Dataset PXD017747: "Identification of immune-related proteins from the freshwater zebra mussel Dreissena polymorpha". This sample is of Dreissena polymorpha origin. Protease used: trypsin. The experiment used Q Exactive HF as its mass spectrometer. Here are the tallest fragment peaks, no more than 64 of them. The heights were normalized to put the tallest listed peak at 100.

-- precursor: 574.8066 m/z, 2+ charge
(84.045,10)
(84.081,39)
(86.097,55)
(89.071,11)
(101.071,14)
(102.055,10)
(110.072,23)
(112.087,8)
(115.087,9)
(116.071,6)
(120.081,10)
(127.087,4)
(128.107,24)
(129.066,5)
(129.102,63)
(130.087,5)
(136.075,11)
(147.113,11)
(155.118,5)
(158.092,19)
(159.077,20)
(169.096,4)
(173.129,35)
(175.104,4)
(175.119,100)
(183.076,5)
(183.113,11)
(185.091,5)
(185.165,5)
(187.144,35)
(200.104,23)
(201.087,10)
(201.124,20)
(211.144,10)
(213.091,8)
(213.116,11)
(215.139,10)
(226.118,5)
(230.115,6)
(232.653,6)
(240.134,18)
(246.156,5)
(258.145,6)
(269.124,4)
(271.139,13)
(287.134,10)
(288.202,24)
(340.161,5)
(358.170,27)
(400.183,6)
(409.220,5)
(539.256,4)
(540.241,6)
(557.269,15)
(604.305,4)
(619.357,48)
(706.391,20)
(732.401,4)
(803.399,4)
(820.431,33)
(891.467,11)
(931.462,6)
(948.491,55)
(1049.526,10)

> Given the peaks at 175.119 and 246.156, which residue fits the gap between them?
The peaks are 71.037 apart, matching alanine (A) with residue mass 71.037.

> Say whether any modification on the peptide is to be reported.
Nope.

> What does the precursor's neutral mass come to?
By the relation M = (m/z − 1.00728) × 2, M is 1147.599 Da.

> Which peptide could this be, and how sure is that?
1. VTGANSPLYAR - firm

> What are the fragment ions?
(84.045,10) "?"
(84.081,39) "?"
(86.097,55) "immonium L/I"
(89.071,11) "?"
(101.071,14) "GA-CO internal"
(102.055,10) "?"
(110.072,23) "?"
(112.087,8) "immonium R-NH3"
(115.087,9) "?"
(116.071,6) "?"
(120.081,10) "?"
(127.087,4) "?"
(128.107,24) "?"
(129.066,5) "GA internal"
(129.102,63) "?"
(130.087,5) "?"
(136.075,11) "immonium Y"
(147.113,11) "?"
(155.118,5) "?"
(158.092,19) "y1-NH3"
(159.077,20) "TG internal"
(169.096,4) "?"
(173.129,35) "a2"
(175.104,4) "?"
(175.119,100) "y1"
(183.076,5) "?"
(183.113,11) "b2-H2O"
(185.091,5) "SP internal"
(185.165,5) "?"
(187.144,35) "?"
(200.104,23) "?"
(201.087,10) "?"
(201.124,20) "b2"
(211.144,10) "PL internal"
(213.091,8) "?"
(213.116,11) "?"
(215.139,10) "?"
(226.118,5) "?"
(230.115,6) "TGA internal"
(232.653,6) "?"
(240.134,18) "b3-H2O"
(246.156,5) "y2"
(258.145,6) "b3"
(269.124,4) "?"
(271.139,13) "?"
(287.134,10) "?"
(288.202,24) "?"
(340.161,5) "?"
(358.170,27) "?"
(400.183,6) "?"
(409.220,5) "y3"
(539.256,4) "?"
(540.241,6) "?"
(557.269,15) "?"
(604.305,4) "?"
(619.357,48) "y5"
(706.391,20) "y6"
(732.401,4) "?"
(803.399,4) "y7-NH3"
(820.431,33) "y7"
(891.467,11) "y8"
(931.462,6) "y9-NH3"
(948.491,55) "y9"
(1049.526,10) "?"

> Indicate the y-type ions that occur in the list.
y1, y2, y3, y5, y6, y7, y8 and y9.

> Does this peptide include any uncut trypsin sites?
There are none.